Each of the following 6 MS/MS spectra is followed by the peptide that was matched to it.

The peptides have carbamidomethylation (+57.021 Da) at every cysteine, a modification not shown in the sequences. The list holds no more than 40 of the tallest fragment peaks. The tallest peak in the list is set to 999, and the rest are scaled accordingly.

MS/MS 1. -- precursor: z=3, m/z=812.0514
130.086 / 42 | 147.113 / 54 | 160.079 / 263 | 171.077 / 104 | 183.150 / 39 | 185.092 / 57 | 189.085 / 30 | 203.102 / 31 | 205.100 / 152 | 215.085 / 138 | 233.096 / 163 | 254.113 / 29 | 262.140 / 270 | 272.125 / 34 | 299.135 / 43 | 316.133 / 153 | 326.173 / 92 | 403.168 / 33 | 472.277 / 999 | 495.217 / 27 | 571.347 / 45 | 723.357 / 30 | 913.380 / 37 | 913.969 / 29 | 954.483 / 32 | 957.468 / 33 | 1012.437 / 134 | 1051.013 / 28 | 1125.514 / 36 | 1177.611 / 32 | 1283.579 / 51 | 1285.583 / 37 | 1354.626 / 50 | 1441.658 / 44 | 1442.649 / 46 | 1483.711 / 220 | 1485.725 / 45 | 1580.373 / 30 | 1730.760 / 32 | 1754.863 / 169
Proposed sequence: MTTSTSAGTICEQLNHMVPLDK
Assignment confidence: probable
Theoretical neutral mass: 2433.1338 Da
Share of listed intensity explained: 72%
Order taken from the database: M1-T2, S4-A7, G8-I10, C11-M17, P19-L20
Ions assigned:
- y1-NH3, 130.09
- y1, 147.11
- internal-TS-H2O, 171.08
- internal-TT-H2O, 185.09
- internal-TS, 189.09
- internal-TT, 203.10
- a2, 205.10
- b2-H2O, 215.09
- b2, 233.10
- y2, 262.14
- b3-H2O, 316.13
- internal-PLD, 326.17
- b4-H2O, 403.17
- y4, 472.28
- y5, 571.35
- y19++, 1051.01
- y10-NH3, 1177.61
- y12, 1483.71
- y15, 1754.86

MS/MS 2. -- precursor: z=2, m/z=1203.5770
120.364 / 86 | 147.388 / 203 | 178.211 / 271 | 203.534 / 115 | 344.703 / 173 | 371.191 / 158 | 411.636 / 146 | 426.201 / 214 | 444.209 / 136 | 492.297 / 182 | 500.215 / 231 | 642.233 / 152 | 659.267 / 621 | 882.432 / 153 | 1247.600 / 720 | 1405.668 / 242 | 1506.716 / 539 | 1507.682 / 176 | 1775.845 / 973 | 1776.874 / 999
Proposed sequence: EAGLM[Oxidation]LPTATSAPTTDEPDFVAR
Assignment confidence: probable
Theoretical neutral mass: 2405.1421 Da
Share of listed intensity explained: 49%
Order taken from the database: E1-L4, M5-L6, P7-A9, S11-A12, P13-D19, F20-R23
Ions assigned:
- b4, 371.19
- y4, 492.30
- b5-H2O, 500.22
- b9-H2O, 882.43
- y11, 1247.60
- y13, 1405.67
- y14, 1506.72
- y17, 1775.85

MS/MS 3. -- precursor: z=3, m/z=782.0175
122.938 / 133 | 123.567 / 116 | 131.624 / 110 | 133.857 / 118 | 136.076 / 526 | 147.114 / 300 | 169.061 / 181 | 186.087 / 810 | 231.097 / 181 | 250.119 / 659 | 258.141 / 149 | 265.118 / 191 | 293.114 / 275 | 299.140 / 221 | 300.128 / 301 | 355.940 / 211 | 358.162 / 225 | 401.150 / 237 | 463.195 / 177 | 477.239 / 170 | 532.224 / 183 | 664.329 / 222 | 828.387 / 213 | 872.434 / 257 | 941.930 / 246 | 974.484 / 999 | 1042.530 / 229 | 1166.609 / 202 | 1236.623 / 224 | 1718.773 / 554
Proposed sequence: ANNYYSTTEEEAVAHM[Oxidation]AAVEK
Assignment confidence: probable
Theoretical neutral mass: 2343.0325 Da
Share of listed intensity explained: 50%
Order taken from the database: A1-N2, S6-E11, A12-V13, A14-H15, M16-E20
Ions assigned:
- immonium Y, 136.08
- y1, 147.11
- b2-NH3, 169.06
- b2, 186.09
- internal-TE, 231.10
- y2-H2O, 258.14
- b3, 300.13
- b4, 463.20
- y9-H2O++, 477.24
- y6, 664.33
- y8, 872.43
- y10, 1042.53
- y12-CH4SO, 1236.62
- y16, 1718.77

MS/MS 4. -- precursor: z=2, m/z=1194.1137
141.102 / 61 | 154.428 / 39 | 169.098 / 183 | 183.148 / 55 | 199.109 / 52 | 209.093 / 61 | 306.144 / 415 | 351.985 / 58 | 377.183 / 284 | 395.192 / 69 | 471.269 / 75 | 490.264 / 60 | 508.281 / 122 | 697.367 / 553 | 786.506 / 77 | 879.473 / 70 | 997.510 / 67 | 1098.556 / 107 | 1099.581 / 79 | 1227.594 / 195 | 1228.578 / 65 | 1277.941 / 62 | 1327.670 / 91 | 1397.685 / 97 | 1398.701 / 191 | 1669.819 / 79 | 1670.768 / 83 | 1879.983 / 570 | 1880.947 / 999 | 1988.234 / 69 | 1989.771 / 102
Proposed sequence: EPPALPLSNAAVESNTVPEAGAPR
Assignment confidence: probable
Theoretical neutral mass: 2386.2129 Da
Share of listed intensity explained: 60%
Order taken from the database: E1-A4, P6-L7, S8-A10, A11-V12, S14-V17, P18-E19, A20-R24
Ions assigned:
- internal-PA-CO, 141.10
- internal-PA, 169.10
- a2, 199.11
- b2-H2O, 209.09
- b3-H2O, 306.14
- b4-H2O, 377.18
- b4, 395.19
- y5, 471.27
- b5-H2O, 490.26
- b5, 508.28
- y7, 697.37
- y9-H2O, 879.47
- y11, 1098.56
- y12, 1227.59
- y14, 1397.69
- y17, 1669.82
- y19, 1879.98

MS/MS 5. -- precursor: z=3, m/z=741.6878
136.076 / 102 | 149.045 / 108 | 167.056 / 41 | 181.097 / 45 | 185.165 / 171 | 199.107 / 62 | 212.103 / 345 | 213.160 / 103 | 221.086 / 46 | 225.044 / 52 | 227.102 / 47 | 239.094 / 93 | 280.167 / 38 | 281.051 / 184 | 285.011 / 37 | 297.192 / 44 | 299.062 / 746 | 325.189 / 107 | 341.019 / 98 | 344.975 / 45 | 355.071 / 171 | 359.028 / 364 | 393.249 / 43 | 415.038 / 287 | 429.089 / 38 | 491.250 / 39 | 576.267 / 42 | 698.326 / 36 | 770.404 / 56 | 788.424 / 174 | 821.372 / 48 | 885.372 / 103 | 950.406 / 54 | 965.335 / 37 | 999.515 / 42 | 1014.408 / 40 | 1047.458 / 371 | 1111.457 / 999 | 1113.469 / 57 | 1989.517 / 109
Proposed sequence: IVYDPTVPNIPESM[Oxidation]NTSSDK
Assignment confidence: probable
Theoretical neutral mass: 2222.0413 Da
Share of listed intensity explained: 42%
Order taken from the database: I1-V2, Y3-D4, P5-V7, P8-N9, S13-K20
Ions assigned:
- immonium Y, 136.08
- a2, 185.17
- b2, 213.16
- internal-PNI, 325.19
- b4, 491.25
- b7-H2O, 770.40
- b7, 788.42
- y8, 885.37
- y9-CH4SO, 950.41
- b9, 999.52
- y9, 1014.41
- y10-CH4SO, 1047.46
- y10, 1111.46

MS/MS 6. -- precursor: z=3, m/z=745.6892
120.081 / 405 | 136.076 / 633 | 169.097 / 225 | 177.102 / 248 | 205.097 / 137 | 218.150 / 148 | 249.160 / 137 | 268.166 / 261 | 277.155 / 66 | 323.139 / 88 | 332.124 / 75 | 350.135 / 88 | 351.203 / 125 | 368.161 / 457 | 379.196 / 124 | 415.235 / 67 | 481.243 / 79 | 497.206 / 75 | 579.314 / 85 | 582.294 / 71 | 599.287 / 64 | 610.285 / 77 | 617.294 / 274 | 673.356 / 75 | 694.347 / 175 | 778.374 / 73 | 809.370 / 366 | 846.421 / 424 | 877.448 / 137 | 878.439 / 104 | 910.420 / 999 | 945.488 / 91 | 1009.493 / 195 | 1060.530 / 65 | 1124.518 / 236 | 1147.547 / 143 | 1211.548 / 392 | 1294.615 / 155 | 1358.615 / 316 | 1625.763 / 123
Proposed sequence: GFYIEPAVFSDVTDDM[Oxidation]TIAK
Assignment confidence: secure
Theoretical neutral mass: 2234.0453 Da
Share of listed intensity explained: 91%
Order taken from the database: G1-F2, P6-A7, M16-I18, A19-K20
Ions assigned:
- immonium F, 120.08
- immonium Y, 136.08
- internal-PA, 169.10
- a2, 177.10
- b2, 205.10
- y2, 218.15
- internal-YI-CO, 249.16
- internal-PAV, 268.17
- internal-YI, 277.16
- internal-FSD-H2O, 332.12
- internal-FSD, 350.14
- b3, 368.16
- internal-PAVF, 415.24
- b4, 481.24
- y5, 579.31
- a5, 582.29
- b5, 610.29
- internal-PAVFSD, 617.29
- y6, 694.35
- b7, 778.37
- y7, 809.37
- y8-CH4SO, 846.42
- b8, 877.45
- y8, 910.42
- y9-CH4SO, 945.49
- y9, 1009.49
- y10, 1124.52
- y11-CH4SO, 1147.55
- y11, 1211.55
- y12-CH4SO, 1294.62
- y12, 1358.62
- y15, 1625.76

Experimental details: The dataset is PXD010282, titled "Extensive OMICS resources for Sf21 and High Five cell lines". The study's record names Spodoptera frugiperda and Trichoplusia ni. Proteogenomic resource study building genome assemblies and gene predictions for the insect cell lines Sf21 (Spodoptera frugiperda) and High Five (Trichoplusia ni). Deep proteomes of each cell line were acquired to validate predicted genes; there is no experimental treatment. Digestion: trypsin. Where isotope peaks gave a fragment's charge, it was converted to its singly charged m/z.